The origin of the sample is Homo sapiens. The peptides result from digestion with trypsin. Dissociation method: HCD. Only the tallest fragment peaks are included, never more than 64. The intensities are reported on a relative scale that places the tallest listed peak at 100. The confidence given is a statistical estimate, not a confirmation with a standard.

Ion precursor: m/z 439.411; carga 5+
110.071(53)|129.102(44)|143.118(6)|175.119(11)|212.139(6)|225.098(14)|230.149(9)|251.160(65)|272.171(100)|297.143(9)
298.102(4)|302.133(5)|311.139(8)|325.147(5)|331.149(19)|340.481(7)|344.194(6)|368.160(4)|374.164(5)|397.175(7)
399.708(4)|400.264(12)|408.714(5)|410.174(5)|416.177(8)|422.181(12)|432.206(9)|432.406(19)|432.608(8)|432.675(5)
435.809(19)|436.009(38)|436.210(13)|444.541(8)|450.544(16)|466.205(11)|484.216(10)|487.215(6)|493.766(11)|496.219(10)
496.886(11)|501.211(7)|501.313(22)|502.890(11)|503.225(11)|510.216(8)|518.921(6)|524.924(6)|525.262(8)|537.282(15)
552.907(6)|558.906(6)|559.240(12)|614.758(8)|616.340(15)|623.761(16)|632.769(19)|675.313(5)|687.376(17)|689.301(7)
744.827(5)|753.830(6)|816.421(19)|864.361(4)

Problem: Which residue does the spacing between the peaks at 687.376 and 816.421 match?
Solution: The gap comes to 129.045. The residue that fits is glutamate (E), residue mass 129.043.

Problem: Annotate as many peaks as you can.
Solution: 175.119: y1, 272.171: y2, 400.264: y3, 501.313: y4, 251.160: y4^2, 616.340: y5, 687.376: y6, 344.194: y6^2, 816.421: y7, 408.714: y7^2, 493.766: y9^2, 537.282: y10^2, 524.924: y15^3, 225.098: b2, 484.216: b5, 311.139: b6^2, 510.216: b10^2, 340.481: b10^3, 374.164: b11^3, 632.769: b13^2, 422.181: b13^3, 753.830: b15^2, 502.890: b15^3, 399.708: y7-H2O^2, 466.205: b5-H2O, 302.133: b6-H2O^2, 864.361: b9-H2O, 501.211: b10-H2O^2, 623.761: b13-H2O^2, 744.827: b15-H2O^2, 435.809: precursor-H2O^5, 436.009: precursor-NH3^5, 212.139: TK-H2O internal, 230.149: TK internal, 110.071: imm. H, 436.210: precursor-NH3^5+i, 503.225: b15^3+i, 525.262: y15^3+i

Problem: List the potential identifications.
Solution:
* HSTASHSSSHTSGIEADTKPR, 99%